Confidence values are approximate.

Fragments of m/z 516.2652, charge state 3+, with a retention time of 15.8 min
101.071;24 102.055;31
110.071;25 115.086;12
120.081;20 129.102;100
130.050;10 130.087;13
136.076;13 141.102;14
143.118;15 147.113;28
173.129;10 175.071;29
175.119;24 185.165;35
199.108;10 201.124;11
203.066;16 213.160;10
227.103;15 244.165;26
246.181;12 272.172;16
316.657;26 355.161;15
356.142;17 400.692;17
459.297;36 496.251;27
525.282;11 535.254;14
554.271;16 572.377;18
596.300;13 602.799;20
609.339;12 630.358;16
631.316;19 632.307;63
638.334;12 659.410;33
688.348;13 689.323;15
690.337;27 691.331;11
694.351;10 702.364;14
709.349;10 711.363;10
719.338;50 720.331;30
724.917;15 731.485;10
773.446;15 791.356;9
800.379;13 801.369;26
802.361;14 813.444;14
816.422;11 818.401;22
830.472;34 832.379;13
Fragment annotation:
147.113	y1
535.254	y4
632.307	y5
316.657	y5 2+
719.338	y6
818.401	y7
129.102	y1-H2O
130.087	y1-NH3
711.363	b6-H2O
101.071	a1
355.161	internal PEQ
102.055	immonium E
Likeliest peptide: QEKEITVSPEQMK
Conf.: 0.90
Mods: none; Elemental formula: C65H111N17O24S; Error: +1.9 ppm; Intensity explained: 31%; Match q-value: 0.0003; Measured neutral mass: 1545.774 Da
Another precursor seems to contribute: DSGNSLGGVVK, charge 2, m/z 516.77; its peaks: b2 203.066, y2 246.181, y6 572.377, y7 659.410, y8 773.446, y9 830.472

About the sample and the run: Sample source (organism): Akkermansia muciniphila ATCC BAA-835. The peptides result from digestion with trypsin. Note that the data were acquired on Orbitrap Exploris 480 with HCD fragmentation.